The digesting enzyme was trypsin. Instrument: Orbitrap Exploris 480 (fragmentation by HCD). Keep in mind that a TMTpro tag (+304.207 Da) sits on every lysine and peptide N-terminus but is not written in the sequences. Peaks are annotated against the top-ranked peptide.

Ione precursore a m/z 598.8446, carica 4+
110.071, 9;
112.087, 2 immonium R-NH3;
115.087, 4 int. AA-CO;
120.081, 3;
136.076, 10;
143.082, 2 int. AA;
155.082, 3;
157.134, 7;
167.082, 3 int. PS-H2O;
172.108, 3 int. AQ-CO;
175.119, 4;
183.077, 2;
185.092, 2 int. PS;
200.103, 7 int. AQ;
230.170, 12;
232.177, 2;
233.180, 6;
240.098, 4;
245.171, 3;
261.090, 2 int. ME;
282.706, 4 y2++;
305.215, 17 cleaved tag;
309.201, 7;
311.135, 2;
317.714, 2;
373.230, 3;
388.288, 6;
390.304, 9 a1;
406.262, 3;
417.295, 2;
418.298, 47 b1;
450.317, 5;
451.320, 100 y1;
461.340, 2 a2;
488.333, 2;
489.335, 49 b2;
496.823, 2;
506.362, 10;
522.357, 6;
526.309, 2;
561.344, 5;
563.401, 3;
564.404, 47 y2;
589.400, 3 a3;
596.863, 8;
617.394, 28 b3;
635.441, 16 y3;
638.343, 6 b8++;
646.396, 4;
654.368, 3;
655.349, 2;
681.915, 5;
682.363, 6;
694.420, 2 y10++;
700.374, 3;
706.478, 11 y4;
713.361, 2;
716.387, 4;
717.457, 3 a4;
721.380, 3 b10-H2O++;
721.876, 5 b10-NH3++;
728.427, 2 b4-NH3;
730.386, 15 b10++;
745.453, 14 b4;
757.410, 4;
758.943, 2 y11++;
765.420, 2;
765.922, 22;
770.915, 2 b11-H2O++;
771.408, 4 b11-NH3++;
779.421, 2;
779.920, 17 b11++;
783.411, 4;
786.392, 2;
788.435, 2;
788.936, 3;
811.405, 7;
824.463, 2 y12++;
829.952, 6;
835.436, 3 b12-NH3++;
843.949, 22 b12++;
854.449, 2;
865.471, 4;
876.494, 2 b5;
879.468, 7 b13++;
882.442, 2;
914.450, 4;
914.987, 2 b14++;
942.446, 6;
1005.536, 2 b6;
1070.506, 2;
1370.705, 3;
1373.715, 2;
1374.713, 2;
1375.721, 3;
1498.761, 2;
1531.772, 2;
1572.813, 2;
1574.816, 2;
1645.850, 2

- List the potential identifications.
    LAQQMENRPSVQAALK [firm]

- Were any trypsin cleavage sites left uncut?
  Count: 0.

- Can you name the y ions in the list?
  y1, y2, y3, y4, y10, y11 and y12.

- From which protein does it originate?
  Chromatin target of PRMT1 protein (CHTOP, Q9Y3Y2), residues 55 to 70.

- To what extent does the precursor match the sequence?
  Taking 598.8461 as the calculated m/z, the error equals -2.5 ppm.